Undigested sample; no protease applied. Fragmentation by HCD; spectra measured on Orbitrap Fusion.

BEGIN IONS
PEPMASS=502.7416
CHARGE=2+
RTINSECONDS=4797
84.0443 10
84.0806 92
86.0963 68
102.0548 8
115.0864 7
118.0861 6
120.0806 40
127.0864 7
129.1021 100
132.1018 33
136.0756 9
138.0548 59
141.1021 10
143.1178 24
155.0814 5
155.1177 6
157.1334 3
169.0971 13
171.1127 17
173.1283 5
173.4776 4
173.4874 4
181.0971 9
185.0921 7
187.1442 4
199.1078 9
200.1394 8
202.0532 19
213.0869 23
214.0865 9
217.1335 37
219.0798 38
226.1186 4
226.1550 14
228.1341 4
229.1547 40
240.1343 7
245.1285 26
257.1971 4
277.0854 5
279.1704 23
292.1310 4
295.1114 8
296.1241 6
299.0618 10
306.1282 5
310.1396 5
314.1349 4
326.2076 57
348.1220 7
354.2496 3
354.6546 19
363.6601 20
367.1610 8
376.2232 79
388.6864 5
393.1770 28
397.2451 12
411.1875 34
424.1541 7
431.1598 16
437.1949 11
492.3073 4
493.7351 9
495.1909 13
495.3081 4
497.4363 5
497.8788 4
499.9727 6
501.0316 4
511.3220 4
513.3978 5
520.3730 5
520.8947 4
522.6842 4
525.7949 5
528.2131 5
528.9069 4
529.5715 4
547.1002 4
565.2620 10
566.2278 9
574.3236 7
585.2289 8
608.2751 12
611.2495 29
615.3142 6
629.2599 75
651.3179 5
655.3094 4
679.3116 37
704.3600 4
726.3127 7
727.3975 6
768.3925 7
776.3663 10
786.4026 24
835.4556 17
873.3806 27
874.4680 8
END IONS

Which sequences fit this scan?
AM(+15.99)PDPTPFL [very strong, 99%]

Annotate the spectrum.
376.2232 [y(3)] | 629.2599 [b(6)] | 86.0963 [L/I immonium] | 120.0806 [F immonium] | 219.0798 [b(2)] | 411.1875 [int PDPT] | 132.1018 [y(1)] | 611.2495 [b(6)-H2O] | 873.3806 [b(8)] | 786.4026 [y(7)] | 279.1704 [y(2)] | 431.1598 [b(4)] | 565.2620 [b(6)-CH4SO] | 493.7351 [parent-H2O^2] | 367.1610 [b(4)-CH4SO] | 726.3127 [b(7)] | 768.3925 [y(7)-H2O] | 574.3236 [y(5)] | 296.1241 [int DPT-H2O] | 155.0814 [b(2)-CH4SO] | 310.1396 [int PDP] | 528.2131 [b(5)] | 314.1349 [int DPT] | 655.3094 [int PDPTPF]